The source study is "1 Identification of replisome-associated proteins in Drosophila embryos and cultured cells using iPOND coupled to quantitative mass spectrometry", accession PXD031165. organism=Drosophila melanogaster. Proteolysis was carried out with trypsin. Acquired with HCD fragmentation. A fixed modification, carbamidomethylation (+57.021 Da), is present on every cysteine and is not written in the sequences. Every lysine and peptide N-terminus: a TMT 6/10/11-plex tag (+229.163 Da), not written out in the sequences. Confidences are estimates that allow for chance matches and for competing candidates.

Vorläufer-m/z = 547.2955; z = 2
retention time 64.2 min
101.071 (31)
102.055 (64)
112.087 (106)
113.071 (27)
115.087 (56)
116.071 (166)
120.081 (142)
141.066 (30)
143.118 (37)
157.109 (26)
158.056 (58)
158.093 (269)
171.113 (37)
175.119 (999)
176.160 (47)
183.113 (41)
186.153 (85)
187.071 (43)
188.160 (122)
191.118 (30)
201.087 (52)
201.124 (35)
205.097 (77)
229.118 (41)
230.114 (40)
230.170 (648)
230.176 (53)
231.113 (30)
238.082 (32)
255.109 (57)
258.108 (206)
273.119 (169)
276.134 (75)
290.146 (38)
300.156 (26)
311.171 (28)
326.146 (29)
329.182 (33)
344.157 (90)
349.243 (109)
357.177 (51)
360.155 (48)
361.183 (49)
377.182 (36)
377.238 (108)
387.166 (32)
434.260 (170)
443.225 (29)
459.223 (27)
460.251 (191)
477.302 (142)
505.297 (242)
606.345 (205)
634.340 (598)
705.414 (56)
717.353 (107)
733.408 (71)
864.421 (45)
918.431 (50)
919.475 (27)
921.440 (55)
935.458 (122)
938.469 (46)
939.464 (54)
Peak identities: 102.055 [imm E], 112.087 [imm R-NH3], 120.081 [imm F], 143.118 [internal VA-CO], 157.109 [y_1-H2O+], 158.093 [y_1-NH3+], 171.113 [internal VA], 175.119 [y_1+], 187.071 [internal AD], 201.087 [internal AE], 201.124 [internal EV-CO], 229.118 [internal EV], 230.170 [cleaved tag], 258.108 [internal GAE], 273.119 [y_2-NH3+], 290.146 [y_2+], 300.156 [internal AEV], 344.157 [y_3-NH3+], 349.243 [a_1+], 357.177 [internal GAEV], 361.183 [y_3+], 377.238 [b_1+], 434.260 [b_2+], 443.225 [y_4-NH3+], 460.251 [y_4+], 477.302 [a_3+], 505.297 [b_3+], 606.345 [a_4+], 634.340 [b_4+], 705.414 [a_5+], 717.353 [y_7+], 733.408 [b_5+], 919.475 [b_7+]
Interpretation: FGAEVADR (very strong)
Modifications: only the fixed ones | Chemical formula: C45[13C]4H77N12[15N]O15 | Calculated monoisotopic mass: 1092.5767 Da | Precursor error: -0.2 ppm | Share of listed intensity explained: 76% | Cleavages seen: 7 of 7 | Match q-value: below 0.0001 | Observed mass: 1092.576 Da